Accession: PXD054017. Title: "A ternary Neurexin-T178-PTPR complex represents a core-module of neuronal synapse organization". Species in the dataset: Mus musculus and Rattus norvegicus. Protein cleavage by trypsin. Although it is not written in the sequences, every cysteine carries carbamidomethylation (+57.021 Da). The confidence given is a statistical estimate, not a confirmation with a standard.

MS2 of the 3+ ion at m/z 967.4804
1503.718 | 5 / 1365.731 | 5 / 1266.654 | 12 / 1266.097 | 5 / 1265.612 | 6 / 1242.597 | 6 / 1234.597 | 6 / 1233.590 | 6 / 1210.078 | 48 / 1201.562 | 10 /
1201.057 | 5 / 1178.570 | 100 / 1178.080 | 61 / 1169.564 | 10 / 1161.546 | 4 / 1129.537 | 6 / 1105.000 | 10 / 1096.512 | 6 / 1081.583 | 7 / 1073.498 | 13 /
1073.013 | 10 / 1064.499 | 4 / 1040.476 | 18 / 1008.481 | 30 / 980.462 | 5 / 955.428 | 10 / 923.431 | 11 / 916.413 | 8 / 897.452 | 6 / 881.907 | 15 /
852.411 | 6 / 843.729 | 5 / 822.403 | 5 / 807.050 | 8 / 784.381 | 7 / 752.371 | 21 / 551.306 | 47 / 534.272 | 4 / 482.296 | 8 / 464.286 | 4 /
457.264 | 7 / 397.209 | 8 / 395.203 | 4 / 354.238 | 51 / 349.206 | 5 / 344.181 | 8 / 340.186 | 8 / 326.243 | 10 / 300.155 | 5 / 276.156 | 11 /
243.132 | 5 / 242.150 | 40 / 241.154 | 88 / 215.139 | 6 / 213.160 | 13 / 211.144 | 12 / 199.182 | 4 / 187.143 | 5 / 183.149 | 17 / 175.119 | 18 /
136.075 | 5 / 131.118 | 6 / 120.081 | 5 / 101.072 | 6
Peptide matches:
1. [+27.9949]-VILQPLEGIM[+15.9949]GSDYINANYVDGYRR (unlikely, 35%)
Measured neutral mass: 2899.419 Da
Assignments:
- 175.119: y1
- 551.306: y4
- 276.156: y4^2+
- 1503.718: y12
- 752.371: y12^2+
- 881.907: y15^2+
- 955.428: y16^2+
- 1040.476: y18^2+
- 1105.000: y19^2+
- 1161.546: y20^2+
- 1210.078: y21^2+
- 241.154: b2
- 354.238: b3
- 482.296: b4
- 534.272: y4-NH3
- 1096.512: y9-NH3
- 923.431: y16-CH4SO^2+
- 1008.481: y18-CH4SO^2+
- 1129.537: y20-CH4SO^2+
- 1201.057: y21-H2O^2+
- 1201.562: y21-NH3^2+
- 464.286: b4-H2O
- 213.160: a2
- 326.243: a3
- 183.149: PL-CO internal
- 211.144: PL internal
- 215.139: LE-CO internal
- 242.150: LQ internal
- 243.132: LE internal
- 300.155: LEG internal
- 340.186: PLE internal
- 397.209: PLEG internal
- 101.072: immonium Q
- 136.075: immonium Y